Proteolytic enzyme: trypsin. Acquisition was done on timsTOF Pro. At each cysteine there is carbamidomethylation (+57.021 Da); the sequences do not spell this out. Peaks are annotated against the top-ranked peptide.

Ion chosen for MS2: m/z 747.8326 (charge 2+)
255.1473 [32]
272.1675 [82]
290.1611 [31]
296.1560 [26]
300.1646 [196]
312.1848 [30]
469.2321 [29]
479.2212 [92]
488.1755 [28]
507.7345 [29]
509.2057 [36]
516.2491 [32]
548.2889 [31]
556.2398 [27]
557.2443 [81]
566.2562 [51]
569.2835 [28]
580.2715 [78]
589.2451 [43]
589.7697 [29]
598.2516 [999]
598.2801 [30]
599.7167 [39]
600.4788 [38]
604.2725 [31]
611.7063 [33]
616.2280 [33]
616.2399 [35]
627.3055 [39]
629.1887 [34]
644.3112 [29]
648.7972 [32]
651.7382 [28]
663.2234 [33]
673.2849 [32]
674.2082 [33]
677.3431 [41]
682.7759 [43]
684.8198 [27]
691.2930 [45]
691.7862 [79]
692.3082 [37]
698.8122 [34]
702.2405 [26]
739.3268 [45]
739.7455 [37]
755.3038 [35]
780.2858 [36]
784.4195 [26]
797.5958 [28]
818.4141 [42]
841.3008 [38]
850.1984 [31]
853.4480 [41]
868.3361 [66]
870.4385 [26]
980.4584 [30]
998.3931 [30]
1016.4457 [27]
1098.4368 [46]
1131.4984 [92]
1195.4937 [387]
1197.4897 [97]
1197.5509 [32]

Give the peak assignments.
y4 479.2212 | y5 580.2715 | y9 1098.4368 | y10 1195.4937 | y10++ 598.2516 | y11++ 691.2930 | b2 300.1646 | b5 627.3055 | b8 1016.4457 | y10-CH4SO 1131.4984 | y10-CH4SO++ 566.2562 | y10-H2O++ 589.2451 | y11-NH3++ 682.7759 | a2 272.1675 | p-NH3++ 739.3268 | int(PTEC) 488.1755 | int(PTECQ) 616.2280

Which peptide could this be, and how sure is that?
IWPTECQTGQM[Oxidation]K (almost certain)

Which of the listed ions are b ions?
b2, b5 and b8.